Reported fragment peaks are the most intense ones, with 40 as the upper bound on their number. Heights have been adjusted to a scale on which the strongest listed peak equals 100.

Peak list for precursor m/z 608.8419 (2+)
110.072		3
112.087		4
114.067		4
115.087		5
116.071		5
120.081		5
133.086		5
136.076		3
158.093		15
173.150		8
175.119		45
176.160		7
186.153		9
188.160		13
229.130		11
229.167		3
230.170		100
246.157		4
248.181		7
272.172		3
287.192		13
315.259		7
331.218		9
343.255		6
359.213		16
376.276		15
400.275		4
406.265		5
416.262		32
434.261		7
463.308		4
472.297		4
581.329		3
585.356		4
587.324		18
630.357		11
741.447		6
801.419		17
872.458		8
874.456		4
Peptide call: [+229.1629]-EIDVDAVAR (99%)
Mods: a TMT 6/10/11-plex tag on the N-terminus | Formula: C49[13C]4H90N13[15N]O18 | Precursor error: +2.5 ppm | Bond coverage: 7 of 8 | Observed mass: 1215.669 Da | Order taken from the database: V4-D5
Labelled peaks:
110.072		3 <none>
112.087		4 <imm. R-17>
114.067		4 <none>
115.087		5 <none>
116.071		5 <none>
120.081		5 <none>
133.086		5 <none>
136.076		3 <none>
158.093		15 <y1-17>
173.150		8 <none>
175.119		45 <y1>
176.160		7 <none>
186.153		9 <none>
188.160		13 <none>
229.130		11 <y2-17>
229.167		3 <none>
230.170		100 <cleaved tag>
246.157		4 <y2>
248.181		7 <none>
272.172		3 <none>
287.192		13 <none>
315.259		7 <none>
331.218		9 <a1>
343.255		6 <none>
359.213		16 <b1>
376.276		15 <none>
400.275		4 <none>
406.265		5 <none>
416.262		32 <y4>
434.261		7 <none>
463.308		4 <none>
472.297		4 <b2>
581.329		3 <none>
585.356		4 <none>
587.324		18 <b3>
630.357		11 <y6>
741.447		6 <none>
801.419		17 <b5>
872.458		8 <b6>
874.456		4 <none>

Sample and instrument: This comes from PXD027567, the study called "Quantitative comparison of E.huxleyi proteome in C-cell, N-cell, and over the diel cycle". Sample organism: Emiliania huxleyi. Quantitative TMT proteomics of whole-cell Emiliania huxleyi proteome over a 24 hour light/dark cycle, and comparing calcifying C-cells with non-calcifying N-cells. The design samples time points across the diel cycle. The sample was digested using trypsin. The measurements used Q Exactive HF as the mass spectrometer and HCD for fragmentation.